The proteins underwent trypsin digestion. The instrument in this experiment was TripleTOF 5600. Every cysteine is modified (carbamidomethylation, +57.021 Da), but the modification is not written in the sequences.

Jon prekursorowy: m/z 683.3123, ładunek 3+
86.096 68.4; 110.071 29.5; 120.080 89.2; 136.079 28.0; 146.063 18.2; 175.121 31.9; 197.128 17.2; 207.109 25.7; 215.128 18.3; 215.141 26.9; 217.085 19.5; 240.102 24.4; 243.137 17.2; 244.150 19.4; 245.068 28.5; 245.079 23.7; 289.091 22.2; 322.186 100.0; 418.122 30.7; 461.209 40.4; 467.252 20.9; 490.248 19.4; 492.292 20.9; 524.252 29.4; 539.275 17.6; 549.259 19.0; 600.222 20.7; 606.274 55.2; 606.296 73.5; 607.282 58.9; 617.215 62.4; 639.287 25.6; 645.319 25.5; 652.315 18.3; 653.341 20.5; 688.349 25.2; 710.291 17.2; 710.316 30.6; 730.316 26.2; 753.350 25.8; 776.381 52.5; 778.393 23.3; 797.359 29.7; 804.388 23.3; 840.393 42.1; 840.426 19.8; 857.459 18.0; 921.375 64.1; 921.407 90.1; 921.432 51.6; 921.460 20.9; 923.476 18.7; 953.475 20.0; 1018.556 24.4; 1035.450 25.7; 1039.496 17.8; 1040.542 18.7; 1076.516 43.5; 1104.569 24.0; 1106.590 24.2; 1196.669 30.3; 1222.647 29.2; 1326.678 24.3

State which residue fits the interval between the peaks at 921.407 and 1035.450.
Gap: 114.043 | Match: asparagine (N) | Residue mass: 114.043

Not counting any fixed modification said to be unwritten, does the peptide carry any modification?
Yes. Modification list: acetylation on the N-terminus.

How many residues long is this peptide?
A total of 18 residues.

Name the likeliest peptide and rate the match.
[Acetyl]-MDEQALLGLNPNADSDFR
Posterior probability: 0.99

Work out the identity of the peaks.
86.096 (immonium L/I), 120.080 (immonium F), 146.063 (a1), 175.121 (y1), 322.186 (y2), 418.122 (b3), 461.209 (y8^2), 524.252 (y4), 617.215 (b5), 710.316 (y6), 730.316 (b6), 921.407 (y8), 1035.450 (y9)

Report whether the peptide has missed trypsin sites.
No site was missed.

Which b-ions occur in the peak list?
b3, b5 and b6.

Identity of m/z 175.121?
Peak at m/z 175.121, assigned y1: the last residue (R), charge 1+.